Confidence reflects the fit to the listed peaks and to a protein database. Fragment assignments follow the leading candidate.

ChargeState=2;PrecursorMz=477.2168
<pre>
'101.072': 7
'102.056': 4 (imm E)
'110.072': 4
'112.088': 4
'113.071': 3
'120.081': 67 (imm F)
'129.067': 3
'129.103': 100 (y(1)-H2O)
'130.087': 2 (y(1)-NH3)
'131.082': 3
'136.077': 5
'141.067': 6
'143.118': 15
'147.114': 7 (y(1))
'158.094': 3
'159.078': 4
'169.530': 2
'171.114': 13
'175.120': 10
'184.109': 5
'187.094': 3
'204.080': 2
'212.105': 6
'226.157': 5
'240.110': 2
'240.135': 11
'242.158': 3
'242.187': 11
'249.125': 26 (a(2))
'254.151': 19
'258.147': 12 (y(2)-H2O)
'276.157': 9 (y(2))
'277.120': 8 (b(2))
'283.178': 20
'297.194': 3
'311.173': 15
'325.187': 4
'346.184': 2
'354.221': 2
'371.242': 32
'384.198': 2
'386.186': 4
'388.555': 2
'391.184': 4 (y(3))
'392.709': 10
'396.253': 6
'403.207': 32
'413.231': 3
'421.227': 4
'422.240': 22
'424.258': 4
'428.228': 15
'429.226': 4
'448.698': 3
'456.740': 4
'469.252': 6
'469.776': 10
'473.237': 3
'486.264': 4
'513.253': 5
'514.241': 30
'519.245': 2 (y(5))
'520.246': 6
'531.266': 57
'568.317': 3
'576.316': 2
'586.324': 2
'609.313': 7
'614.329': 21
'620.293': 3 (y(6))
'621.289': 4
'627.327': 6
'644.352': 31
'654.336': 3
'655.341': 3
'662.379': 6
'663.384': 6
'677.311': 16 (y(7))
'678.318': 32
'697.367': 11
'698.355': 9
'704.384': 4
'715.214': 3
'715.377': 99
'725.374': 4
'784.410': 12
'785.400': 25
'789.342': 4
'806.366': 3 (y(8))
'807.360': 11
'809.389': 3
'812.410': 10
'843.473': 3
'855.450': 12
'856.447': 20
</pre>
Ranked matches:
1. FEGTGADEK [99%]
Modifications: none
Monoisotopic mass: 952.4138 Da
Bonds covered: 7 of 8
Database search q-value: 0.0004
Observed mass: 952.419 Da
Stretches of unproven order: G5-A6

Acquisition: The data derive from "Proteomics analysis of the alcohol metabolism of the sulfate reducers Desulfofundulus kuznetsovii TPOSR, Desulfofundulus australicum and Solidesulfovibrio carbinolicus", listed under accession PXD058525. Experimental condition: material: cells; genotype: wild type; treatment: electron donor: methanol; dose: 20 mM; medium: sulfate basal medium with cobalt and vitamin B12; time: mid-exponential phase. The sample was digested using trypsin. Instrument used: Orbitrap Exploris 480. Fragmentation used: HCD.